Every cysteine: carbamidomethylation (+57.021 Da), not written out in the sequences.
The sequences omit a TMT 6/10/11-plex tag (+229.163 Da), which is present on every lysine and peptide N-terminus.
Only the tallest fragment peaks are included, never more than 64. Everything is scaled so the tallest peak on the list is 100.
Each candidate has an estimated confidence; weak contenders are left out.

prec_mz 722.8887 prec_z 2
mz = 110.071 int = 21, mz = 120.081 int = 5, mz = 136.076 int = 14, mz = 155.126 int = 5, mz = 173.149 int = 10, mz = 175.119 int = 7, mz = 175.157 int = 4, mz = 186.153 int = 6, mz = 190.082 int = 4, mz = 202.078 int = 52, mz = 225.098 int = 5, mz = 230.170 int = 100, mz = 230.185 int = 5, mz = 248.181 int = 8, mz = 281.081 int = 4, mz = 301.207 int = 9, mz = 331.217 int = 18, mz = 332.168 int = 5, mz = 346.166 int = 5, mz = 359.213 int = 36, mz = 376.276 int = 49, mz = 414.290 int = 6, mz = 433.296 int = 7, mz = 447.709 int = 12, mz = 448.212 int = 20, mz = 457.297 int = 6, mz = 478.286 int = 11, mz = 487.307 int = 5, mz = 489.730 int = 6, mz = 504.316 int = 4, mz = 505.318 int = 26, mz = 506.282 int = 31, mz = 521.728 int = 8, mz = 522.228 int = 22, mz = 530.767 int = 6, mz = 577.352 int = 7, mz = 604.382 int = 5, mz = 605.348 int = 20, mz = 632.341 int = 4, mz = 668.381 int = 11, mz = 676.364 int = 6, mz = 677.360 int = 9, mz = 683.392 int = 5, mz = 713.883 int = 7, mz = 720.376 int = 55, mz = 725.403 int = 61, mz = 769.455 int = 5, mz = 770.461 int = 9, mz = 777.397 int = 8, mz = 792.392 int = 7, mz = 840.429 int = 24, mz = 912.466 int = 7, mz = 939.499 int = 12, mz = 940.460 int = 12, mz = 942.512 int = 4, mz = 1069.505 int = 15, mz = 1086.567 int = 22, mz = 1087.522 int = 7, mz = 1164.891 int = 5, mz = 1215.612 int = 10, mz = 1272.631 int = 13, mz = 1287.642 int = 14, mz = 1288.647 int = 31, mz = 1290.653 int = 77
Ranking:
1. EFVDGYEK (99%)
Molecular formula: C61[13C]8H103N11[15N]2O20
Matched intensity: 55%
Backbone bonds with an ion: 7 of 7
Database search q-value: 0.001
Measured neutral mass: 1443.763 Da
Order not shown by the fragments: none
Assigned peaks: 120.081 -> F immonium | 136.076 -> Y immonium | 230.170 -> whole tag | 331.217 -> a1 | 359.213 -> b1 | 376.276 -> y1 | 478.286 -> a2 | 487.307 -> y2-18 | 505.318 -> y2 | 506.282 -> b2 | 577.352 -> a3 | 605.348 -> b3 | 668.381 -> y3 | 713.883 -> parent-18^2+ | 720.376 -> b4 | 725.403 -> y4 | 777.397 -> b5 | 840.429 -> y5 | 912.466 -> a6 | 939.499 -> y6 | 940.460 -> b6 | 1069.505 -> b7 | 1086.567 -> y7

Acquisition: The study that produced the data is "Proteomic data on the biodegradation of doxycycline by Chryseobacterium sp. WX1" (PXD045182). The analysed material came from Chryseobacterium sp. P567. Sample details: strain: WX1; material: cells; time: 24 h; medium: doxycycline degradation medium. The protease here was trypsin. Spectra were acquired by HCD fragmentation; the instrument was Orbitrap Exploris 480.